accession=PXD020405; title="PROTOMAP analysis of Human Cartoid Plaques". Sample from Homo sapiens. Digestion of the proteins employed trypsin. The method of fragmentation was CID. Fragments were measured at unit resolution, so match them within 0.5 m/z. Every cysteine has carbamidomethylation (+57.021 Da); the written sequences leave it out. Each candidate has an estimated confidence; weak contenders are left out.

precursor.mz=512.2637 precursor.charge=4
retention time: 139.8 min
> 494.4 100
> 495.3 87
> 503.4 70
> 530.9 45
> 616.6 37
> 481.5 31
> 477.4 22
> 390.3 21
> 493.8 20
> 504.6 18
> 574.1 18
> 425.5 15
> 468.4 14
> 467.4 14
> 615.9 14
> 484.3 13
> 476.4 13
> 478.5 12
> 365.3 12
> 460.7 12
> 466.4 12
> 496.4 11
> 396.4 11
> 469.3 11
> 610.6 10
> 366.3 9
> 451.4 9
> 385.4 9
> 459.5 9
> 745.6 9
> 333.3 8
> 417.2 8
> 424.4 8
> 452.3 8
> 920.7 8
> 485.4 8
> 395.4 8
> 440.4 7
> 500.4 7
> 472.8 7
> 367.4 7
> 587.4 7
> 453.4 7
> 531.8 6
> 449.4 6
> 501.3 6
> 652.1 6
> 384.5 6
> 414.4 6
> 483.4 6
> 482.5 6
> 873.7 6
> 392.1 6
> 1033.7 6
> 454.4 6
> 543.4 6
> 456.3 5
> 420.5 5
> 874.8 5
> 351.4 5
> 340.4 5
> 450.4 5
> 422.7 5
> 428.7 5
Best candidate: SLLSDVEELVEKENQASR (prob. 0.90)
Mods: none | Elemental formula: C85H144N24O34 | Theoretical neutral mass: 2045.0277 Da | Matched intensity: 12% | Bond coverage: 4 of 17 | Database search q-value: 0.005 | Species: Homo sapiens | Measured neutral mass: 2045.026 Da
Interpreted peaks: {"333.3": "y3", "481.5": "y8++", "493.8": "b9++", "530.9": "y9++", "652.1": "y11++"}